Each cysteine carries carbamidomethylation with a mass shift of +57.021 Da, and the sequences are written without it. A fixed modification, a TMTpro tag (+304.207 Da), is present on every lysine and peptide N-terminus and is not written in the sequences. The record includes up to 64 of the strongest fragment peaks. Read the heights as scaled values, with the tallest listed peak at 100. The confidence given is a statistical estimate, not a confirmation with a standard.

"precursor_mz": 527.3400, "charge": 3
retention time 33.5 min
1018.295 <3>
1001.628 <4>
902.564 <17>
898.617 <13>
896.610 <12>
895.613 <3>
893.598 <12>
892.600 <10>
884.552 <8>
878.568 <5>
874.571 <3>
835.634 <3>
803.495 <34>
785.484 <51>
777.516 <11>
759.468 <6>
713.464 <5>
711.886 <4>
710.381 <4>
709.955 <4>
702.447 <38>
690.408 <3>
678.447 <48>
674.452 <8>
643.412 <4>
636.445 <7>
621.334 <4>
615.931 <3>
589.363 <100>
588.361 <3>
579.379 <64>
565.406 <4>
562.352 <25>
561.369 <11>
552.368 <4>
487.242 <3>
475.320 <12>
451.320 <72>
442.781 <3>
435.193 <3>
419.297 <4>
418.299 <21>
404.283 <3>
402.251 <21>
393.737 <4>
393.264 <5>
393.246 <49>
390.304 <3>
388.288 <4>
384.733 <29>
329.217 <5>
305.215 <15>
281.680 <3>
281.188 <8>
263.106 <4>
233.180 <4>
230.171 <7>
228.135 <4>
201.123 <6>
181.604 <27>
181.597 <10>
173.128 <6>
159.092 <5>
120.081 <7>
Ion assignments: 451.320 (y1) | 579.379 (y2) | 678.447 (y3) | 777.516 (y4) | 878.568 (y5) | 418.299 (b1) | 475.320 (b2) | 589.363 (b3) | 702.447 (b4) | 803.495 (b5) | 902.564 (b6) | 1001.628 (b7) | 562.352 (y2-NH3) | 281.680 (y2-NH3^2) | 785.484 (b5-H2O) | 884.552 (b6-H2O) | 390.304 (a1) | 561.369 (a3) | 674.452 (a4) | 874.571 (a6) | 173.128 (int TV-CO) | 201.123 (int TV) | 228.135 (int NI) | 305.215 (whole tag)
Best match: LGNITVVQK
Conf.: 99%
Chemical formula: C59[13C]14H128N14[15N]4O19; Calculated mass: 1578.9954 Da; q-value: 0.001; Source protein: ATP-dependent (S)-NAD(P)H-hydrate dehydratase (Naxd, Q9CZ42); Residues: 234-242; Neutral mass: 1578.998 Da; Order not shown by the fragments: none

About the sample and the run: The sample material stems from Mus musculus. Conditions of this sample: multiplex: pooled TMTpro-16plex channels of mixed experimental conditions. The peptides result from digestion with trypsin. Instrument: Orbitrap Eclipse; fragmentation: HCD.